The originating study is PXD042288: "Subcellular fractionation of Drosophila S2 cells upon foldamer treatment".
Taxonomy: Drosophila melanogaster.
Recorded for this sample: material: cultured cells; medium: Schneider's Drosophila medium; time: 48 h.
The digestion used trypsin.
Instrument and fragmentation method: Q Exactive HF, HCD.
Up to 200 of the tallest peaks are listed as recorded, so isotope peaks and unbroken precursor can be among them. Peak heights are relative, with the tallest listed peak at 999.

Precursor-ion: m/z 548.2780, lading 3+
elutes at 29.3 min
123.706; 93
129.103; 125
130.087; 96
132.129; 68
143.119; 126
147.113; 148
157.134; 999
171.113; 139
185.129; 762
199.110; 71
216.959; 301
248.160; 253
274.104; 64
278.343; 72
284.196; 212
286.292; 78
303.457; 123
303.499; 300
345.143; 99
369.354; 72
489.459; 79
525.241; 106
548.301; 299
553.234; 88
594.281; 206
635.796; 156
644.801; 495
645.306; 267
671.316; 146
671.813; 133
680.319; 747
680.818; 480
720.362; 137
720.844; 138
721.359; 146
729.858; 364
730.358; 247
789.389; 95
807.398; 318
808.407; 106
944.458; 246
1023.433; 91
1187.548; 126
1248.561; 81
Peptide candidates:
#1 ALVATGDAHSHTSFTK [0.99]
Matched intensity: 78% | Cleavages seen: 9 of 15 | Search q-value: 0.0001 | Organism: Drosophila melanogaster | Observed mass: 1641.812 Da | Stretches of unproven order: A1-L2, G6-A8, H11-F14
Ion assignments: 129.103 y1-18 | 130.087 y1-17 | 143.119 internal-VA-28 | 147.113 y1 | 157.134 a2 | 171.113 internal-VA | 185.129 b2 | 248.160 y2 | 274.104 internal-TGD | 284.196 b3 | 345.143 internal-ATGD | 594.281 y11(2+) | 635.796 y12-18(2+) | 644.801 y12(2+) | 645.306 y12(2+) 13C | 671.316 y13-18(2+) | 671.813 y13-18(2+) 13C | 680.319 y13(2+) | 680.818 y13(2+) 13C | 720.362 y6 | 720.844 y14-18(2+) | 729.858 y14(2+) | 730.358 y14(2+) 13C | 789.389 y7-18 | 807.398 y7 | 808.407 y7 13C | 944.458 y8 | 1187.548 y11